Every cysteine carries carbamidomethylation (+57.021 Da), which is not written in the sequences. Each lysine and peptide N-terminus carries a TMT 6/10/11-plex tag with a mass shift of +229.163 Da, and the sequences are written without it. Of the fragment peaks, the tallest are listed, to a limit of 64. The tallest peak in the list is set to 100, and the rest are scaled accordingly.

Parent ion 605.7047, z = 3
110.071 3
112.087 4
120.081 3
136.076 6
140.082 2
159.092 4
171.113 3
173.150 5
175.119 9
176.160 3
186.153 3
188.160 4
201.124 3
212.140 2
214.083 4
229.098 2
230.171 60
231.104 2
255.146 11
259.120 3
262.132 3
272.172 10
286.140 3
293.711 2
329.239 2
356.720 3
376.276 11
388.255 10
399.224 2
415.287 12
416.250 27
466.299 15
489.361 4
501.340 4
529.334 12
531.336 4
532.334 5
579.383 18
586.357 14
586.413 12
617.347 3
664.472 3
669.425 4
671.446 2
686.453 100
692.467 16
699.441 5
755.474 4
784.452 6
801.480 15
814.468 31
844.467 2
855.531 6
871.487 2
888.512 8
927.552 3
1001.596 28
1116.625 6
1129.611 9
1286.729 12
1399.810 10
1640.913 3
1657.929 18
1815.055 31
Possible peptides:
- VHILYVGSMPLK | 0.99
Elemental formula: C80[13C]8H145N17[15N]2O19S; Calculated mass: 1814.0894 Da; Intensity explained: 26%; Cleavages seen: 8 of 11; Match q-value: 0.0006; Species: Homo sapiens; Neutral mass: 1814.092 Da
Interpreted peaks: immonium H 110.071 | immonium Y 136.076 | intact tag 230.171 | y(3) 2+ 293.711 | b(1) 329.239 | y(1) 376.276 | b(2) 466.299 | y(2) 489.361 | b(3) 579.383 | y(3) 586.413 | a(4) 664.472 | b(4) 692.467 | y(4)-H2O 699.441 | b(5) 855.531

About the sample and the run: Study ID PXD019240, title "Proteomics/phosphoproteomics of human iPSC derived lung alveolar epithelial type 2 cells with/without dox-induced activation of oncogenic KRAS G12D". Biological source: Homo sapiens. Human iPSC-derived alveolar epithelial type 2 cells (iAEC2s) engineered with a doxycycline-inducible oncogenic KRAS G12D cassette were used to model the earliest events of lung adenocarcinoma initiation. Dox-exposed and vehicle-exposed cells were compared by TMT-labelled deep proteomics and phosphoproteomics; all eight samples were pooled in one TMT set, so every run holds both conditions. The sample: strain: iPSC line with NKX2-1 GFP and SFTPC tdTomato reporters; material: iPSC-derived alveolar epithelial type 2 cells; genotype: doxycycline-inducible KRAS G12D in AAVS1; extract: whole proteome; tmt mix: doxycycline vs vehicle. The protease used was trypsin. Instrument: Q Exactive HF-X. Fragment peaks have been charge-reduced to 1+ wherever their charge could be determined.